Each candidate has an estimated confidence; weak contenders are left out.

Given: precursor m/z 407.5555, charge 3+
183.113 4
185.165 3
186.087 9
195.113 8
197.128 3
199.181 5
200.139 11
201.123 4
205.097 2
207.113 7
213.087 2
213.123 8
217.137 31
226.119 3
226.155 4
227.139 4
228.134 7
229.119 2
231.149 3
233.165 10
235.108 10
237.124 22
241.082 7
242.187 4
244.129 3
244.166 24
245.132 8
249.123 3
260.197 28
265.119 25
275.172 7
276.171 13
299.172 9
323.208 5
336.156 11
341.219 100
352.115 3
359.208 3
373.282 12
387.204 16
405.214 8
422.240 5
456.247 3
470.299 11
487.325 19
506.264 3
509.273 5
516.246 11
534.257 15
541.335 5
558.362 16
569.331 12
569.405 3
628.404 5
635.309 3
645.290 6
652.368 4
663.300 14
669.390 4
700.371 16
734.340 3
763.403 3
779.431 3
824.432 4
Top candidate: KFEEEANLLK (0.99)
Modified residues: none; Formula: C55H89N13O18; Calculated mass: 1219.6449 Da; Precursor mass error: -0.1 ppm; Explained intensity: 52%; Cleavages seen: 7 of 9; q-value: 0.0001; From protein: DnaJ-like protein 1 (DJP1, P40564); Location: 239-248; Species: Saccharomyces cerevisiae
Peak annotations:
ion	m/z
y2-H2O	242.187
y4++	244.166
y2	260.197
b2	276.171
internal-ANL	299.172
internal-NLL	341.219
y3	373.282
b3-H2O	387.204
b3	405.214
y4-NH3	470.299
y4	487.325
a4	506.264
b4-H2O	516.246
b4	534.257
y5-NH3	541.335
y5	558.362
a5	635.309
b5-H2O	645.290
b5	663.300
y6-H2O	669.390
b6	734.340

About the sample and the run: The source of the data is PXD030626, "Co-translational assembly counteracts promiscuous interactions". Organism(s): Saccharomyces cerevisiae. Conditions of this sample: material: affinity pull-down eluate. Enzymatic digestion was performed using trypsin. Instrument for these spectra: Orbitrap Fusion Lumos. The software merged each recognised isotope cluster into one peak at charge 1.